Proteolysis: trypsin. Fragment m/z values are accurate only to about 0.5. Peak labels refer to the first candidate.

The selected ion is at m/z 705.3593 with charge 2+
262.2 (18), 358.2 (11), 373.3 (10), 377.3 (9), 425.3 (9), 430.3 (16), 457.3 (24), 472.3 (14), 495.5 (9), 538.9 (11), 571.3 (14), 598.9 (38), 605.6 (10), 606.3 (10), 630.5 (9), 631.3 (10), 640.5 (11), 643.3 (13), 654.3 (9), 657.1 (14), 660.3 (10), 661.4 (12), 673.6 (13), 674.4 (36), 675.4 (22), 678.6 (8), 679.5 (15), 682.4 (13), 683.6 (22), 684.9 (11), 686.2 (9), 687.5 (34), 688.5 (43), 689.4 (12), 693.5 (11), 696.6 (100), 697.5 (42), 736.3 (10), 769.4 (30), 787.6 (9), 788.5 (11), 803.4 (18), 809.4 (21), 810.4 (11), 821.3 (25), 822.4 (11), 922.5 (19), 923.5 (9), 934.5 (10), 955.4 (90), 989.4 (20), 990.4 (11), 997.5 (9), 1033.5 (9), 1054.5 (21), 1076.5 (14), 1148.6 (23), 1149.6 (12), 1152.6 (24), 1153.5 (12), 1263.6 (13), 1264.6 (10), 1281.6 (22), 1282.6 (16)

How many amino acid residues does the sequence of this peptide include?
A total of 12 residues.

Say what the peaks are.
{"262.2": "y2 +DK", "377.3": "y3 +D", "809.4": "y7", "922.5": "y8 +L", "1152.6": "y10 +TE", "1281.6": "y11 +E", "934.5": "b8", "1033.5": "b9 +V", "1148.6": "b10 +D", "1263.6": "b11 +D", "682.4": "b6-H2O", "769.4": "b7-H2O", "696.6": "precursor-H2O++", "810.4": "y7 M+1", "923.5": "y8 M+1", "1149.6": "b10 M+1", "1153.5": "y10 M+1", "1282.6": "y11 M+1"}

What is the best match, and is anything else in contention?
KETELVSFVDDK, 99%

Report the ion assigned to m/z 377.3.
The identity of the m/z 377.3 peak is y3: the last 3 residues (DDK), charge 1+.

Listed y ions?
y2, y3, y7, y8, y10 and y11.